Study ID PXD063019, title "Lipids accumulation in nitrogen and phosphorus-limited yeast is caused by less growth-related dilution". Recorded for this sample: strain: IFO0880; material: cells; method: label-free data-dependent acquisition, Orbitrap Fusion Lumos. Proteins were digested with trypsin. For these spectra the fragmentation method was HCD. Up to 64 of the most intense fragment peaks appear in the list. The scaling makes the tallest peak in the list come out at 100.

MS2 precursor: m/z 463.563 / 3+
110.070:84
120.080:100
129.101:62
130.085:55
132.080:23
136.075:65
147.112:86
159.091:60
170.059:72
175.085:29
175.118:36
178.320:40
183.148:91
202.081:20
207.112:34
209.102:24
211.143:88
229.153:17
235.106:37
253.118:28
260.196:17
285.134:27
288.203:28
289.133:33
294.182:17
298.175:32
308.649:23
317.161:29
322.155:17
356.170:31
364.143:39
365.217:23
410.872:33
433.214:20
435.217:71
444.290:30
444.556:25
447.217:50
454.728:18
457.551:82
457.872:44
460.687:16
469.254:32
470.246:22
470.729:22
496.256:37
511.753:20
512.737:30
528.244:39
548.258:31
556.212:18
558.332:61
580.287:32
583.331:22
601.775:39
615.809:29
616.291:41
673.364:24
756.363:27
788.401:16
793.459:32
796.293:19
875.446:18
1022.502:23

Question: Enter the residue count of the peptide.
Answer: 12 residues long.

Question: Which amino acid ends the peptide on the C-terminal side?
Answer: K, lysine.

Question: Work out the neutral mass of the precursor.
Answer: Taking the proton mass 1.00728 off the m/z and then multiplying by 3 gives 1387.667 Da.

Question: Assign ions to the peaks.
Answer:
  147.11 y1
  294.18 y2
  365.22 y3
  496.26 y4
  317.16 y5(2+)
  875.45 y7
  1022.50 y8
  511.75 y8(2+)
  580.29 y9(2+)
  615.81 y10(2+)
  410.87 y10(3+)
  444.56 y11(3+)
  756.36 b7
  447.22 b8(2+)
  512.74 b9(2+)
  548.26 b10(2+)
  129.10 y1-18
  130.09 y1-17
  616.29 y5-17
  308.65 y5-17(2+)
  175.09 b4-18(2+)
  356.17 internal AHF
  469.25 internal AHFL
  110.07 H immonium
  120.08 F immonium

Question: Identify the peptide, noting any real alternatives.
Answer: GTAHFLEHMAFK
How sure: 99%
Not ruled out: none